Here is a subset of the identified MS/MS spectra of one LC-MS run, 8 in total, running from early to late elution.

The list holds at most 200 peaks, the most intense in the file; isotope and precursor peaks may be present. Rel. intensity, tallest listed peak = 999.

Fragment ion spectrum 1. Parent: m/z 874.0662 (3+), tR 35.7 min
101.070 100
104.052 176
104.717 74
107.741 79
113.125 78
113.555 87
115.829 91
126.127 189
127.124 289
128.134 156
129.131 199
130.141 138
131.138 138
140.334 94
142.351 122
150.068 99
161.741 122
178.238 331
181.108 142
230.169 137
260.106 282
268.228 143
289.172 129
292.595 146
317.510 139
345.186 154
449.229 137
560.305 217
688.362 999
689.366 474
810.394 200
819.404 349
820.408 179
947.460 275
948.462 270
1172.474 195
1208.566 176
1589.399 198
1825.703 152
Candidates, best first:
* [+229.1629]-MQAQMQMQLQGGDGDGGAHGHHV via the M+1 peak: 0.90
Calculated monoisotopic mass: 2618.1739 Da
Fragment ions:
Q immonium 101.070
M immonium 104.052
tag reporter 126.127
tag reporter 127.124
tag reporter 128.134
tag reporter 129.131
tag reporter 130.141
tag reporter 131.138
cleaved tag 230.169
int QM 260.106
y4 449.229
b3 560.305
b4 688.362
b4 iso1 689.366
b5 819.404
b5 iso1 820.408
b6 947.460
b6 iso1 948.462
y13 1172.474

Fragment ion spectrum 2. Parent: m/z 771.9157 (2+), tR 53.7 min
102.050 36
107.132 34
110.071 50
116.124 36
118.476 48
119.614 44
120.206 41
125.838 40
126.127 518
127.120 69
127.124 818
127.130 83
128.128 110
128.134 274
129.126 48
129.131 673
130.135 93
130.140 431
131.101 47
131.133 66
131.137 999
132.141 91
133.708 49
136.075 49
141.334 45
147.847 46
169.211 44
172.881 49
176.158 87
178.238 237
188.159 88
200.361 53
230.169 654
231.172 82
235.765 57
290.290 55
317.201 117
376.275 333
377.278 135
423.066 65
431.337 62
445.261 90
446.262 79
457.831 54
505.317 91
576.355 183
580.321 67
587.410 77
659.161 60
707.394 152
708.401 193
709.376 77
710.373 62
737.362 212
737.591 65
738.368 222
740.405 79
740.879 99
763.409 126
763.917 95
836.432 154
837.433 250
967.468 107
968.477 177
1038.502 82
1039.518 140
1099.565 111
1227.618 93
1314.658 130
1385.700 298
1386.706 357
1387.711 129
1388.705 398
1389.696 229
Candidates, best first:
* [+229.1629]-FSLENM[+15.9949]AQ[+0.9840]K[+229.1629]: 0.98
Calculated monoisotopic mass: 1541.8165 Da
Fragment ions:
tag reporter 126.127
tag reporter 127.120
tag reporter 127.124
tag reporter 127.130
tag reporter 128.128
tag reporter 128.134
tag reporter 129.126
tag reporter 129.131
tag reporter 130.135
tag reporter 130.140
tag reporter 131.133
tag reporter 131.137
tag reporter iso1 132.141
cleaved tag 230.169
cleaved tag iso1 231.172
y1 376.275
y1 iso1 377.278
y2 505.317
y3 576.355
parent-NH3 2+ 763.409
parent-NH3 2+ iso1 763.917
y5 837.433
b6 967.468
b7 1038.502

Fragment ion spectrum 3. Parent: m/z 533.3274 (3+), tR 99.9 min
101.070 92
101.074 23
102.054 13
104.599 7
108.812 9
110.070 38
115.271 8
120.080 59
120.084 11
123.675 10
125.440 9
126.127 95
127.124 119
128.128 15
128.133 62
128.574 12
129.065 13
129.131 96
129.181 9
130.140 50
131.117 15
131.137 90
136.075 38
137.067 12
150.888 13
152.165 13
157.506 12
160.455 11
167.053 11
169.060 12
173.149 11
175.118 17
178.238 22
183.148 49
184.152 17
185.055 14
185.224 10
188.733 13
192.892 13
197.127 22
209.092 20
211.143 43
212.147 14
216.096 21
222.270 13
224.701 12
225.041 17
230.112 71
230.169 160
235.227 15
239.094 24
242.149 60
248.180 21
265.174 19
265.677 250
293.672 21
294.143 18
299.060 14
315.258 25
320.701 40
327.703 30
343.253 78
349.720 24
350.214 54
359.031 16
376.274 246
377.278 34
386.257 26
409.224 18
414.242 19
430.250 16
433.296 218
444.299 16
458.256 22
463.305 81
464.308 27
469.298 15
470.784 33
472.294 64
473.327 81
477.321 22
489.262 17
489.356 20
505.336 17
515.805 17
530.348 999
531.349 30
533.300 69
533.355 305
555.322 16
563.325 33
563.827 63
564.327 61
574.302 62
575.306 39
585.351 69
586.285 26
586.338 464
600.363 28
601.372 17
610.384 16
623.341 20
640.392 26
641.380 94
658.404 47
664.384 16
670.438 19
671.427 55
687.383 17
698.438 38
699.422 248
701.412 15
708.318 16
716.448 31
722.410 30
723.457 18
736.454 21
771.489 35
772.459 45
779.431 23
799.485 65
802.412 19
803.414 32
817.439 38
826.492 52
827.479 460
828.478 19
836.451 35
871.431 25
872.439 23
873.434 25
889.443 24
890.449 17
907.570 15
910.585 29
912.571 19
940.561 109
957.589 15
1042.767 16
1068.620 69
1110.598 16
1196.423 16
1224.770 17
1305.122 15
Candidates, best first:
* [+229.1629]-LQ[+0.9840]NLQLQPGK[+229.1629]: 0.85
* [+229.1629]-LQN[+0.9840]LQLQPGK[+229.1629]: 0.10
The fragments leave the site open.
Calculated monoisotopic mass: 1596.9605 Da
Fragment ions, taking the likeliest candidate:
Q immonium 101.070
tag reporter 126.127
tag reporter 127.124
tag reporter 128.128
tag reporter 128.133
tag reporter 129.131
tag reporter 130.140
tag reporter 131.137
cleaved tag 230.169
int LQ 242.149
y3 2+ 265.677
a1 315.258
b1 343.253
y1 376.274
y1 iso1 377.278
y2 433.296
a2 444.299
b2 472.294
y3 530.348
y3 iso1 531.349
y8-NH3 2+ 555.322
b3 586.338
y4-H2O 640.392
y4-NH3 641.380
y4 658.404
a4 671.427
b4 699.422
y5 771.489
parent 2+ 799.485
b5 827.479
b5 iso1 828.478
a6 912.571
b6 940.561
b7 1068.620

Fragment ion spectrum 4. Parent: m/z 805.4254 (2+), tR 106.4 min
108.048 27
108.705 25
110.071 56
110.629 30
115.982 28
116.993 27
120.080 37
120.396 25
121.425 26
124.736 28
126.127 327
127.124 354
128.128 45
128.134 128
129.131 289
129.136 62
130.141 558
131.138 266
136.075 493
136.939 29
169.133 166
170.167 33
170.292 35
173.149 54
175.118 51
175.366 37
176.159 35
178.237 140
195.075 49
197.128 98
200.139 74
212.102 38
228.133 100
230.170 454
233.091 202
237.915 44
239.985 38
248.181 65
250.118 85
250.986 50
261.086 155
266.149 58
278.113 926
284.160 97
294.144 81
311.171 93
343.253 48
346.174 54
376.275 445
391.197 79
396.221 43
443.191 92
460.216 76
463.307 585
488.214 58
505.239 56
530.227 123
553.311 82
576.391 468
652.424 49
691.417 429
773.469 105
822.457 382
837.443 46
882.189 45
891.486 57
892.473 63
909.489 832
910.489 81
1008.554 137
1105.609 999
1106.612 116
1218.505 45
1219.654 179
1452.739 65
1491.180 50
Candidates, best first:
* YNINPVSMDISK[+229.1629]: 0.99
Calculated monoisotopic mass: 1608.8384 Da
Fragment ions:
tag reporter 126.127
tag reporter 127.124
tag reporter 128.128
tag reporter 128.134
tag reporter 129.131
tag reporter 129.136
tag reporter 130.141
tag reporter 131.138
Y immonium 136.075
int PV-CO 169.133
int PV 197.128
int NI-CO 200.139
int NP 212.102
int NI 228.133
cleaved tag 230.170
a2 250.118
b2-NH3 261.086
int PVS-H2O 266.149
b2 278.113
int PVS 284.160
int NPV 311.171
y1 376.275
b3 391.197
y2 463.307
b4-NH3 488.214
b4 505.239
int PVSMD 530.227
y8 2+ 553.311
y3 576.391
y4 691.417
y5 822.457
y6-H2O 891.486
y6 909.489
y6 iso1 910.489
y7 1008.554
y8 1105.609
y8 iso1 1106.612
y9 1219.654

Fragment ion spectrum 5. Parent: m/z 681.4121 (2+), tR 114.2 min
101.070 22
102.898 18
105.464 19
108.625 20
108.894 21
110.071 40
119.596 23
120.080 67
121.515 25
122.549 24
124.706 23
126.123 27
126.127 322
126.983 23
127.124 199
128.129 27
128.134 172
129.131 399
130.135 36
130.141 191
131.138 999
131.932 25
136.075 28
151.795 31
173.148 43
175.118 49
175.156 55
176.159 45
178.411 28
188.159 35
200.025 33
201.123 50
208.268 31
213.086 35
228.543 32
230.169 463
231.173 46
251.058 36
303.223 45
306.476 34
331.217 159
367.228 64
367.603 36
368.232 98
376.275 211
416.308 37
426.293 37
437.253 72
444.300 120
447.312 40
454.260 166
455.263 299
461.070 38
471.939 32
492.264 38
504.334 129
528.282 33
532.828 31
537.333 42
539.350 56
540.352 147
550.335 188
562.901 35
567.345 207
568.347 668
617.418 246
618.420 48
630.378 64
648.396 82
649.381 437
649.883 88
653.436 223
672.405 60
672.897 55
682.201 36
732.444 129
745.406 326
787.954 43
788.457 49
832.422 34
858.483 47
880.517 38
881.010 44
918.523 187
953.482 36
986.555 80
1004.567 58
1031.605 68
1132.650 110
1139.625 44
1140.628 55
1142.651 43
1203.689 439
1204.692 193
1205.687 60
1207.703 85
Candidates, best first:
* [+229.1629]-TLWDIQK[+229.1629]: 0.99
Calculated monoisotopic mass: 1360.8120 Da
Fragment ions:
Q immonium 101.070
tag reporter 126.123
tag reporter 126.127
tag reporter 127.124
tag reporter 128.129
tag reporter 128.134
tag reporter 129.131
tag reporter 130.135
tag reporter 130.141
tag reporter 131.138
cleaved tag 230.169
cleaved tag iso1 231.173
a1 303.223
b1 331.217
y1 376.275
a2 416.308
b2-H2O 426.293
b2 444.300
y2 504.334
int LWDI 528.282
y3 617.418
y3 iso1 618.420
b3 630.378
parent-H2O 2+ 672.405
parent-NH3 2+ 672.897
y4 732.444
b4 745.406
b5 858.483
y5 918.523
b6 986.555
y6 1031.605

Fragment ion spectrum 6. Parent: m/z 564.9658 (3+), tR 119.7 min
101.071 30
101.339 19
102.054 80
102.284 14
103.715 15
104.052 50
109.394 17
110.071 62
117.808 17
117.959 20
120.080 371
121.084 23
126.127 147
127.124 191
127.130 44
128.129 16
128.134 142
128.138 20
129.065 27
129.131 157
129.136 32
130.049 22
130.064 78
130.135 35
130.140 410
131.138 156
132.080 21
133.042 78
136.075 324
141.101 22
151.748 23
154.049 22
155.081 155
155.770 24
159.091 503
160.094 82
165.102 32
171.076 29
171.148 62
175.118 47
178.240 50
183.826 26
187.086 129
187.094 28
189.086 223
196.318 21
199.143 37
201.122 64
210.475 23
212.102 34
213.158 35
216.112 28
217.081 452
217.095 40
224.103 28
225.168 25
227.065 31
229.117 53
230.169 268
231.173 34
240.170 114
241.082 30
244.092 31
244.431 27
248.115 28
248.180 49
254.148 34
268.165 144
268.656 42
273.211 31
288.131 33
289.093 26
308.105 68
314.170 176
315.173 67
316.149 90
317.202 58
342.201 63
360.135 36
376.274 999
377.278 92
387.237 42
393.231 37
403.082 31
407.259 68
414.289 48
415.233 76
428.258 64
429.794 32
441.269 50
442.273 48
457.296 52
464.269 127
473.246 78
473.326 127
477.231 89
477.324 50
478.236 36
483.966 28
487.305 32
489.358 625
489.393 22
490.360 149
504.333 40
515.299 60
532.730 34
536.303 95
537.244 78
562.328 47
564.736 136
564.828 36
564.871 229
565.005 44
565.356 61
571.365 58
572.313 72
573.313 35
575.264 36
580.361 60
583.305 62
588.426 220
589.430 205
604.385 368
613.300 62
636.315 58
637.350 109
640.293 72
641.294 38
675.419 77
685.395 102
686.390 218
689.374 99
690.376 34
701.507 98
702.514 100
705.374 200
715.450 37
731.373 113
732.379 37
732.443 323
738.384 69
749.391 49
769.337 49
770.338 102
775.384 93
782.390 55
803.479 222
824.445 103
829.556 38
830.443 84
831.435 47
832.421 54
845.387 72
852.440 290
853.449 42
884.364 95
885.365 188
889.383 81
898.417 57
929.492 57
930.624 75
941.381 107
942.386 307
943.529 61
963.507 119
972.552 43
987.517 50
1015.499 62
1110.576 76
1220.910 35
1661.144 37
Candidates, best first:
* SEVPGIFC[+57.0215]AGADLK[+229.1629]: 0.99
Calculated monoisotopic mass: 1691.8755 Da
Fragment ions:
E immonium 102.054
F immonium 120.080
F immonium iso1 121.084
tag reporter 126.127
tag reporter 127.124
tag reporter 127.130
tag reporter 128.129
tag reporter 128.134
tag reporter 128.138
tag reporter 129.131
tag reporter 129.136
tag reporter 130.135
tag reporter 130.140
tag reporter 131.138
C(cam) immonium 133.042
a2 189.086
b2 217.081
cleaved tag 230.169
cleaved tag iso1 231.173
int GAD 244.092
int VPG 254.148
int PGI 268.165
int C[+57.0215]AG 289.093
b3 316.149
int C[+57.0215]AGA 360.135
y1 376.274
y1 iso1 377.278
int PGIF 415.233
y2 489.358
y2 iso1 490.360
int PGIFC[+57.0215] 575.264
b6 583.305
y3 604.385
y4 675.419
y11 2+ 689.374
y5 732.443
y6 803.479
y7 963.507
y8 1110.576

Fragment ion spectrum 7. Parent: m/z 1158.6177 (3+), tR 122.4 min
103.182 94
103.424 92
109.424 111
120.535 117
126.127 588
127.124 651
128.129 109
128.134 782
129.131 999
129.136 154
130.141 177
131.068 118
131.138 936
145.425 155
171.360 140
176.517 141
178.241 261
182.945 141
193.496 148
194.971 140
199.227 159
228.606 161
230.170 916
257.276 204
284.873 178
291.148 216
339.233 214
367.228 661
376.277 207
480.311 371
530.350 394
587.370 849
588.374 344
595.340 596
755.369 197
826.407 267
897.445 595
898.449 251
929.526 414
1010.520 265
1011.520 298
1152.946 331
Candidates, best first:
* [+229.1629]-HIDC[+57.0215]AAIYGNETEIGEALK[+229.1629]ENVGPGK[+229.1629] via the M+1 peak: 0.90
Calculated monoisotopic mass: 3471.8277 Da
Fragment ions:
tag reporter 126.127
tag reporter 127.124
tag reporter 128.129
tag reporter 128.134
tag reporter 129.131
tag reporter 129.136
tag reporter 130.141
tag reporter 131.138
cleaved tag 230.170
a1 339.233
b1 367.228
y1 376.277
b2 480.311
y3 530.350
y4 587.370
y4 iso1 588.374
b3 595.340
b4 755.369
b5 826.407
b6 897.445
b6 iso1 898.449
y7 929.526
b7 1010.520
b7 iso1 1011.520

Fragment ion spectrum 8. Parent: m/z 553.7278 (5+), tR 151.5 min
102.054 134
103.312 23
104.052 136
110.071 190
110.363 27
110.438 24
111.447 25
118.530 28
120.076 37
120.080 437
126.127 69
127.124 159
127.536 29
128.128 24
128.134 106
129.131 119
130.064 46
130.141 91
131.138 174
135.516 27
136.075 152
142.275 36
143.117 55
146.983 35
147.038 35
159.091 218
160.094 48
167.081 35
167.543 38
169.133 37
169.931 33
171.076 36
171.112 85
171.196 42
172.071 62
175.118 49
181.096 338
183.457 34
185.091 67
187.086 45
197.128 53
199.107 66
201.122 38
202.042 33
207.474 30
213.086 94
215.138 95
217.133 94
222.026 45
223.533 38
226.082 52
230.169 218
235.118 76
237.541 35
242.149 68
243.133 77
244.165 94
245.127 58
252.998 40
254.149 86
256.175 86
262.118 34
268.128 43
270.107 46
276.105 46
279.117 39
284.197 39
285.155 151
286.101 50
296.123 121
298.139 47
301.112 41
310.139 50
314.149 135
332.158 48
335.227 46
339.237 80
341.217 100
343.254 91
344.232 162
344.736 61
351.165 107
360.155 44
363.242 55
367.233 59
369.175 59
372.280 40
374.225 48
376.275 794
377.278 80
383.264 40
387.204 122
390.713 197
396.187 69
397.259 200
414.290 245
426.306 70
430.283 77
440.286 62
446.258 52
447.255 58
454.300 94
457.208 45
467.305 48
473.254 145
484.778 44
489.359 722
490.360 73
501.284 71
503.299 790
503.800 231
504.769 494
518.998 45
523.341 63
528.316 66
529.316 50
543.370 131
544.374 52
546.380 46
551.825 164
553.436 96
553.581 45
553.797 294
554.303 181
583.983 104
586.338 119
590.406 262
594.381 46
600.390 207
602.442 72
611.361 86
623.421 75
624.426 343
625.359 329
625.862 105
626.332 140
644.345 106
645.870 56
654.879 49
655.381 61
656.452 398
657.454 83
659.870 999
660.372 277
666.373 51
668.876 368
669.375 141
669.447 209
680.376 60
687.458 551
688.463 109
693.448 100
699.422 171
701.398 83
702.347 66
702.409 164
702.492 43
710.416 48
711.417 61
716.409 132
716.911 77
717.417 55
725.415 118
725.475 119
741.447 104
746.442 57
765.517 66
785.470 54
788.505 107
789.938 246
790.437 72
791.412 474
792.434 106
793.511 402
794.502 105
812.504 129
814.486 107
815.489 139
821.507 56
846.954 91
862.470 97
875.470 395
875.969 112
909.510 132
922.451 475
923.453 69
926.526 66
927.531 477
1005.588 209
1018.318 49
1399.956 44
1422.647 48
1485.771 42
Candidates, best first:
* [+229.1629]-SILLHPDPFSIENGLLTPTLK[+229.1629] via the M+1 peak: 0.99
Calculated monoisotopic mass: 2762.5988 Da
Fragment ions:
E immonium 102.054
H immonium 110.071
F immonium 120.080
tag reporter 126.127
tag reporter 127.124
tag reporter 128.128
tag reporter 128.134
tag reporter 129.131
tag reporter 130.141
tag reporter 131.138
int GL-CO 143.117
int GL 171.112
int NG 172.071
int TP-H2O 181.096
int PD-CO 185.091
int LT-H2O 197.128
int TP 199.107
int SI 201.122
int PD 213.086
int LT 215.138
int PF-CO 217.133
cleaved tag 230.169
int HP 235.118
int IE 243.133
int PF 245.127
int GLL 284.197
int NGL 285.155
int ENG 301.112
int PDP 310.139
int PFS-H2O 314.149
int PFS 332.158
y4-H2O 2+ 335.227
y4 2+ 344.232
y4 2+ iso1 344.736
int DPF 360.155
y1 376.275
y1 iso1 377.278
b5 2+ 397.259
b2 430.283
int PDPF 457.208
y2 489.359
y2 iso1 490.360
b7 2+ 503.299
b7 2+ iso1 503.800
b3 543.370
b3 iso1 544.374
b8 2+ 551.825
y3 590.406
b9 2+ 625.359
b9 2+ iso1 625.862
b4 656.452
b4 iso1 657.454
b10-H2O 2+ 659.870
b10-H2O 2+ iso1 660.372
b10 2+ 668.876
b10 2+ iso1 669.375
y4-H2O 669.447
y4 687.458
y4 iso1 688.463
b11-H2O 2+ 716.409
b11-H2O 2+ iso1 716.911
b11-H2O 2+ iso2 717.417
b11 2+ 725.415
a5 765.517
y5 788.505
b12 2+ 789.938
b12 2+ iso1 790.437
b5 793.511
b13 2+ 846.954
b14 2+ 875.470
b14 2+ iso1 875.969
b7 1005.588

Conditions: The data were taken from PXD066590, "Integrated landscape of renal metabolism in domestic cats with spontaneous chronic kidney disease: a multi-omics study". This sample is of Felis catus origin. Sample details: material: kidney cortex. Proteolysis was carried out with trypsin. Instrument = Orbitrap Fusion Lumos.